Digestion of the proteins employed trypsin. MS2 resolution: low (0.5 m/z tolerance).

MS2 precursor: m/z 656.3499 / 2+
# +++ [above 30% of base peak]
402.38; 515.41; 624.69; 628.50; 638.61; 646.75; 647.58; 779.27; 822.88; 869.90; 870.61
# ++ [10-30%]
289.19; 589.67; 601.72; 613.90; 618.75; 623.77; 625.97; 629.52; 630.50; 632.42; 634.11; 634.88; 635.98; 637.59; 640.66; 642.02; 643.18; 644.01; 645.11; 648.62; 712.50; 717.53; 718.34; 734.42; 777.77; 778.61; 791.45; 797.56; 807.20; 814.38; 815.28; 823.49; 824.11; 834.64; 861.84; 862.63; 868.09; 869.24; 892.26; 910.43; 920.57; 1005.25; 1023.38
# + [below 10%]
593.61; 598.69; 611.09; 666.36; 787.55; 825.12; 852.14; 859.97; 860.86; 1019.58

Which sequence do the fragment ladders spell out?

The precursor m/z of 656.3499 at charge 2+ translates to a neutral mass of 1310.685 Da.

The y series is read from the C-terminus and starts from water plus a proton (19.018):
y2 289.19: +270.17 = tentatively N + R, order unknown
y3 402.38: +113.19 = L/I
y4 515.41: +113.03 = L/I
y5 628.50: +113.09 = L/I
y6 791.45: +162.95 = Y
y7 920.57: +129.12 = E
y8 1019.58: +99.01 = V
Gap from the last y ion to MH+: 292.11 = tentatively E + Y, order unknown

b series, reading in from the N-terminus, initial value a proton (1.007):
b ion 797.56: +796.55 = a stretch of undetermined residues
b ion 910.43: +112.87 = L/I
b ion 1023.38: +112.95 = L/I
Taking water and the last b ion from MH+ leaves 270.30 = tentatively N + R, order unknown

Combined: [gap 292.11]VEYLLL[gap 270.17]. These steps give only the mass of each gap. Mass does not tell L from I, so L stands for either.

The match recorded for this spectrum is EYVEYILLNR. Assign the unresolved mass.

The gap of 292.11 is EY, calculated 292.106.
The gap of 270.17 is NR, calculated 270.144.
Calculated mass 1310.687 Da; observed 1310.685 Da.

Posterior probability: 99%
Peak labels: 289.19 = y2 | 402.38 = y3 | 515.41 = y4 | 628.50 = y5 | 629.52 = y5 13C | 666.36 = b5-H2O | 791.45 = y6 | 797.56 = b6 | 910.43 = b7 | 920.57 = y7 | 1019.58 = y8 | 1023.38 = b8